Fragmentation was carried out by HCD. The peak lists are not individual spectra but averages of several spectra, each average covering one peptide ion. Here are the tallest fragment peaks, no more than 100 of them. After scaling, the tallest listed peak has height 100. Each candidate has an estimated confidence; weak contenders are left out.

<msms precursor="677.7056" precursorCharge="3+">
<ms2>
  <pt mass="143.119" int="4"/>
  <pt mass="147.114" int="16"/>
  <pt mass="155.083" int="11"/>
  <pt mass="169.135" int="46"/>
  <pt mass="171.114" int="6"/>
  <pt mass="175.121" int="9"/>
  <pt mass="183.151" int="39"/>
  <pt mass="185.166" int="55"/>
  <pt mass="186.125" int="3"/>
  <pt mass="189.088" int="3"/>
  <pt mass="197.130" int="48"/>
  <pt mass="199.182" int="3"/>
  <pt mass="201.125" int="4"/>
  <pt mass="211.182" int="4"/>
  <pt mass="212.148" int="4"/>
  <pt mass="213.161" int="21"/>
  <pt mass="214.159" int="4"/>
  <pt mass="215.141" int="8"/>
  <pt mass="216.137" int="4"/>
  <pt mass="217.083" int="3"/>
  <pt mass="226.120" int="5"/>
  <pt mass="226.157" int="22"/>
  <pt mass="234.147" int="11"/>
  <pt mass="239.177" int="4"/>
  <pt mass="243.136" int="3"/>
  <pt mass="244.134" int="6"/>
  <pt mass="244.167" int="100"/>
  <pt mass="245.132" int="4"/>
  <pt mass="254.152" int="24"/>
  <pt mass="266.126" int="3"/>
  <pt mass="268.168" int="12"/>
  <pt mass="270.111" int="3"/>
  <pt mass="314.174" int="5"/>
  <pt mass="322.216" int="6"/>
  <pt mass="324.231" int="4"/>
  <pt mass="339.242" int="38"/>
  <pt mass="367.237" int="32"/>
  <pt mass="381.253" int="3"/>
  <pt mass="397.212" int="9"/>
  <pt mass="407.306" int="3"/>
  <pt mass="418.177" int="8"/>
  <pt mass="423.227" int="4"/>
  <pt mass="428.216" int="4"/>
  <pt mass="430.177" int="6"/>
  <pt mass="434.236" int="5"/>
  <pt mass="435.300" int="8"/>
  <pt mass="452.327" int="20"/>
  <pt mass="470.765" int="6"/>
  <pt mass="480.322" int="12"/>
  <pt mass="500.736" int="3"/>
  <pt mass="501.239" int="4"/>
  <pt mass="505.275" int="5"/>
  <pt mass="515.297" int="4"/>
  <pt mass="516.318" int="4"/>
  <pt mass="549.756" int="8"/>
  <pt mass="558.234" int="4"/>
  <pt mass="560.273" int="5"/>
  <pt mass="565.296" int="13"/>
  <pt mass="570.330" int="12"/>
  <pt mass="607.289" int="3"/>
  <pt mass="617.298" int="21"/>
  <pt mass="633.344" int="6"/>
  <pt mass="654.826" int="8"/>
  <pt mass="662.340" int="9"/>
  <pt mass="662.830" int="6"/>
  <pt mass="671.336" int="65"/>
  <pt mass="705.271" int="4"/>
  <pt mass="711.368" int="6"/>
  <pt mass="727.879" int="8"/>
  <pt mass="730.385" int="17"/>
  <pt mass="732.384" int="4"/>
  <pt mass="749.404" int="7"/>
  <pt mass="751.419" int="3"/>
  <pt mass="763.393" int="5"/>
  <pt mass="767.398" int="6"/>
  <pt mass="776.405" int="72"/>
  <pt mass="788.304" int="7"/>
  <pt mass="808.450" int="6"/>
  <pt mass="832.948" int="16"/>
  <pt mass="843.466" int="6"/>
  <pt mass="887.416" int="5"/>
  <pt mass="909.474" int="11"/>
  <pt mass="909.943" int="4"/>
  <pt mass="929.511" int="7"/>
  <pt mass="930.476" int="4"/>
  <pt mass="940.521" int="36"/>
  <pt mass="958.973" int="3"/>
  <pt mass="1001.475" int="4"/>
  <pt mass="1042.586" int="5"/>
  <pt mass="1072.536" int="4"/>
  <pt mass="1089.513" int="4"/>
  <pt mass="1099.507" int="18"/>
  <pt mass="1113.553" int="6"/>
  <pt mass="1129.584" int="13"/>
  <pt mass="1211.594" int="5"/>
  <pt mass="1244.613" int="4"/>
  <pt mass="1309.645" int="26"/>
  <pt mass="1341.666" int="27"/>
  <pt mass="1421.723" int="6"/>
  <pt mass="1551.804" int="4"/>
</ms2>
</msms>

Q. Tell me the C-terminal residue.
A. That is lysine (K).

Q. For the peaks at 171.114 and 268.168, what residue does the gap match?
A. Observed 97.054, residue mass 97.053, matched to proline (P).

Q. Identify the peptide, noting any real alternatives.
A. LGPVIPLPDGYTGHVRDPK
Certainty: 99%

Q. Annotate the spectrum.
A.
y1 147.114
y2 244.167
y4 515.297
y6 751.419
y7 808.450
y10 1129.584
y10^2+ 565.296
y11 1244.613
y12 1341.666
y12^2+ 671.336
y13^2+ 727.879
y14 1551.804
y14^2+ 776.405
y15^2+ 832.948
b2 171.114
b3 268.168
b4 367.237
b5 480.322
y2-H2O 226.157
y14-H2O^2+ 767.398
a2 143.119
a4 339.242
a5 452.327
int. GPV 254.152
int. PDG 270.111
int. IPL 324.231
int. PLPD 423.227

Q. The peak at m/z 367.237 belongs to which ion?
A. The identity of the m/z 367.237 peak is b4: the first 4 residues (LGPV), charge 1+.

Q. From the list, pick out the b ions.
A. b2, b3, b4 and b5.